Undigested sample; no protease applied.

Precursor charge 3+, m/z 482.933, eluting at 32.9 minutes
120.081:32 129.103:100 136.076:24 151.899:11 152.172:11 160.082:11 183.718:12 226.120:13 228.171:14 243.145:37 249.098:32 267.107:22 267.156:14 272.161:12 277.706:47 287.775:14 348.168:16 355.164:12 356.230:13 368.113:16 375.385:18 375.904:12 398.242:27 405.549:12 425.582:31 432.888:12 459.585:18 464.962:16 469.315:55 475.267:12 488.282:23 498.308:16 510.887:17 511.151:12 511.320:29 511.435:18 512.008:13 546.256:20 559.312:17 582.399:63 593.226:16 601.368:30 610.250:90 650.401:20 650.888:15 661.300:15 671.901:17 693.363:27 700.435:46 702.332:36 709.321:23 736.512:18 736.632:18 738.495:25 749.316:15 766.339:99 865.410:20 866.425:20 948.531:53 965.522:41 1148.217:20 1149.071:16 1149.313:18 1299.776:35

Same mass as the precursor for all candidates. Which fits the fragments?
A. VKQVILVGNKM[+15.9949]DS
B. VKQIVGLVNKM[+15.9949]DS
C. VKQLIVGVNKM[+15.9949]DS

C; VKQLIVGVNKM[+15.9949]DS. Matching the b and y ions to the spectrum gives 5 for A, 8 for B and 11 for C.

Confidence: 99%
Peak annotations:
766.34 → y7
610.25 → y5
582.40 → b5
469.32 → b4
738.50 → b7
709.32 → y6
546.26 → y5-CH4SO
865.41 → y8
593.23 → y5-NH3
368.11 → y3
749.32 → y7-NH3
228.17 → b2
356.23 → b3
355.16 → y6++